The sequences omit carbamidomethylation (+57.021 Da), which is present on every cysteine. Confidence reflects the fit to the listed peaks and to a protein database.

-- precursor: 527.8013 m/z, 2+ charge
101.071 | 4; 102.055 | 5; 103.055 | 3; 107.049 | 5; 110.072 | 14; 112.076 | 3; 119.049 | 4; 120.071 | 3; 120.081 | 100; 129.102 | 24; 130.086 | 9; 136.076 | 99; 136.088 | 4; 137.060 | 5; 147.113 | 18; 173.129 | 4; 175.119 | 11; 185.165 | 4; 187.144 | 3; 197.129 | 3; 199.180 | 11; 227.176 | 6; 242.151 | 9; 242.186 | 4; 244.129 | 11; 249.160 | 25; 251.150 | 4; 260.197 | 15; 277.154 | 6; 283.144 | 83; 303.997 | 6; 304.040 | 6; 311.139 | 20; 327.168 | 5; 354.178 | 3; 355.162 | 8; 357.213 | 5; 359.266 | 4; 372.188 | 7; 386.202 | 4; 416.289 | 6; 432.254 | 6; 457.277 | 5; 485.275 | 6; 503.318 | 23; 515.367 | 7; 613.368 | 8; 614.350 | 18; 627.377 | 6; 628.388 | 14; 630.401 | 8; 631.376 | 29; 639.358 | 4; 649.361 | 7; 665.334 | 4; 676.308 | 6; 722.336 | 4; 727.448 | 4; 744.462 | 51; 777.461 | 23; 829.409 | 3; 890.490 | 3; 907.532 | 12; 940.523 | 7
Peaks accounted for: imm Q = 101.07, imm F = 120.08, y(1)-H2O = 129.10, y(1)-NH3 = 130.09, imm Y = 136.08, y(1) = 147.11, int IQ = 242.15, y(2)-H2O = 242.19, int SGV = 244.13, int YI-CO = 249.16, y(2) = 260.20, int YI = 277.15, a(2) = 283.14, b(2) = 311.14, int SGVL = 357.21, y(3) = 359.27, int QSGV = 372.19, int IQSG = 386.20, y(4) = 416.29, y(5) = 503.32, y(6)-H2O = 613.37, y(6)-NH3 = 614.35, y(6) = 631.38, y(7) = 744.46, y(8) = 907.53
Best match: FYIQSGVLK
Posterior probability: 99%
Elemental formula: C51H79N11O13
Theoretical neutral mass: 1053.5859 Da
Mass error: +2.1 ppm
Backbone bonds with an ion: 8 of 8
Neutral mass: 1053.588 Da
Order taken from the database: none

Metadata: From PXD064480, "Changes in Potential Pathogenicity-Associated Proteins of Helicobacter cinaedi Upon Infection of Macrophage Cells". The sample derives from Helicobacter cinaedi CCUG 18818 = ATCC BAA-847. Experimental condition: strain: ATCC BAA-847. Protein digestion was performed with trypsin. The instrument used was Q Exactive HF.